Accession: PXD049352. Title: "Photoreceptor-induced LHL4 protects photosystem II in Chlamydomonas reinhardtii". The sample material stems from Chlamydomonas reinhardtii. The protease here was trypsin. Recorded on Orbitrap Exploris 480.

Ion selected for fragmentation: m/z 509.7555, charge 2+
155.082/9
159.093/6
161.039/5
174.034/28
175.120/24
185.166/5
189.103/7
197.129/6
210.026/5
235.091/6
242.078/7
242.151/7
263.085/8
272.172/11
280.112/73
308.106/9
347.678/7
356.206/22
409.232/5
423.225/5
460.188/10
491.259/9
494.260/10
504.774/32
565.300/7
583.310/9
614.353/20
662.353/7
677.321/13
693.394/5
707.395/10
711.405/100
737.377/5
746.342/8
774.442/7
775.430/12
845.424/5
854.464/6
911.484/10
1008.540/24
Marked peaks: 614.353 is y6+, 711.405 is y7+, 356.206 is y7++, 308.106 is b2+, 693.394 is y7-H2O+, 280.112 is a2+, 423.225 is int PPDL, 494.260 is int PPDLA, 565.300 is int PPDLAA
Peptide matches: {"C[Carbamidomethyl]FPPDLAAK": "90%"}
Formula: C46H71N11O13S | Calculated mass: 1017.4954 Da | Precursor error: +1.1 ppm | Matched intensity: 45% | Source protein: Ferroxidase-like protein (FOX1, Q8LL91) | Organism: Chlamydomonas reinhardtii | Neutral mass: 1017.496 Da | Residues the ladder does not order: C1-F2, P4-K9